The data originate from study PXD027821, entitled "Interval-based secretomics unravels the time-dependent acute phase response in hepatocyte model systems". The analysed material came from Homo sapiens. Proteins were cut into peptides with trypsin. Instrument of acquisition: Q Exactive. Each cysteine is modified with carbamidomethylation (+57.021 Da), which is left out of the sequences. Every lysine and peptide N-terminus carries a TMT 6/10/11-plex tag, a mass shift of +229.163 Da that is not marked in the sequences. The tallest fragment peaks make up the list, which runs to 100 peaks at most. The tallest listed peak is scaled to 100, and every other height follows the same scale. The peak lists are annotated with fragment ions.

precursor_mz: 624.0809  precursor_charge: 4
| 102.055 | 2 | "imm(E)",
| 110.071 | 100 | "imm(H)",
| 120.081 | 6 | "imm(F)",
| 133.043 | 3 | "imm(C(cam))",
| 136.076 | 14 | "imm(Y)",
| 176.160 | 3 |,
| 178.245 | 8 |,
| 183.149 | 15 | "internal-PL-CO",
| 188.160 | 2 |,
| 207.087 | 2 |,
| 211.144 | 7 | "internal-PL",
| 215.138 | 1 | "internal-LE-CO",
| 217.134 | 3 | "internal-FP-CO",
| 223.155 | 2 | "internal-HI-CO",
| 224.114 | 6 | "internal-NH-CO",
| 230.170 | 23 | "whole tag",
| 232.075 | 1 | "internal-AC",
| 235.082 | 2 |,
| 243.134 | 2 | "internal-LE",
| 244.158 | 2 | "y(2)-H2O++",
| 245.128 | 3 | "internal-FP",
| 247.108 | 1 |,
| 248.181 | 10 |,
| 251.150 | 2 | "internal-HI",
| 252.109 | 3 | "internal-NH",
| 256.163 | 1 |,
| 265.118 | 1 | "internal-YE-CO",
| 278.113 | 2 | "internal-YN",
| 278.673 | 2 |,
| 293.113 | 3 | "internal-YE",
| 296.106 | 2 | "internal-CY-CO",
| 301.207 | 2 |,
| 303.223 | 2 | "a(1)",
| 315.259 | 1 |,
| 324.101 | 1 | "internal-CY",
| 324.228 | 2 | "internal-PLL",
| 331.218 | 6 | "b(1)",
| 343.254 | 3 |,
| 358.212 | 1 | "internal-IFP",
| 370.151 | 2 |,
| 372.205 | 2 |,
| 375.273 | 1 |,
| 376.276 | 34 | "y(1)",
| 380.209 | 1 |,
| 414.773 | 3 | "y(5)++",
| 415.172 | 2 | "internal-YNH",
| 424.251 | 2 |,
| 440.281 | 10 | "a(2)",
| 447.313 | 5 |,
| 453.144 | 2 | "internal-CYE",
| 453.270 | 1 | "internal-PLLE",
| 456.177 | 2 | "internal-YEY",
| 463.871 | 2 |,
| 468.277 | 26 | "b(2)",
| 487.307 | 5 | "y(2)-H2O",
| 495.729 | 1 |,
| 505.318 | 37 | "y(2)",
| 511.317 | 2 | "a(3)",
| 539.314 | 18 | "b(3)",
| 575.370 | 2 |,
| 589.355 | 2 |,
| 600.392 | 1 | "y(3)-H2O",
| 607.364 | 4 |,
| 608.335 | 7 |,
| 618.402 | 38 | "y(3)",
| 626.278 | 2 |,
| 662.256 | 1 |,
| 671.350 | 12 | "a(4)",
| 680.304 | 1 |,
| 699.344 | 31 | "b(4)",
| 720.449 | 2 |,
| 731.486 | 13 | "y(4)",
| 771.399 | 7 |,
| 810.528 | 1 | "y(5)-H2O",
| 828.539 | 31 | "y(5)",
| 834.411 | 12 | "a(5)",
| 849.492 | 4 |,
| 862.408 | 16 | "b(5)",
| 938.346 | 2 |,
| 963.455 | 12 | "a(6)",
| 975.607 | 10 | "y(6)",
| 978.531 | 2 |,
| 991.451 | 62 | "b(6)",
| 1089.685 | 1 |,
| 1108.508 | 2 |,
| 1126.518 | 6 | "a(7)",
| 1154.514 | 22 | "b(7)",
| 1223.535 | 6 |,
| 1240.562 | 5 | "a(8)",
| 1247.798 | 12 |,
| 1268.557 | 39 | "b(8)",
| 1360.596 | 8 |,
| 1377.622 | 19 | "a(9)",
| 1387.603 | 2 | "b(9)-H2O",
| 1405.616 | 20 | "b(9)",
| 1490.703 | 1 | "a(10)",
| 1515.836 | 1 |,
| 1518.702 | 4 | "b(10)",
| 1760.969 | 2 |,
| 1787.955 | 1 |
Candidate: THACYEYNHIFPLLEK
P(correct): 0.99
Chemical formula: C110[13C]8H175N25[15N]2O30S
Calculated mass: 2492.2928 Da
Mass error: +0.7 ppm
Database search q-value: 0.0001
Protein match: Phenylalanine-4-hydroxylase (PAH, P00439)
Position in protein: 200-215
Species: Homo sapiens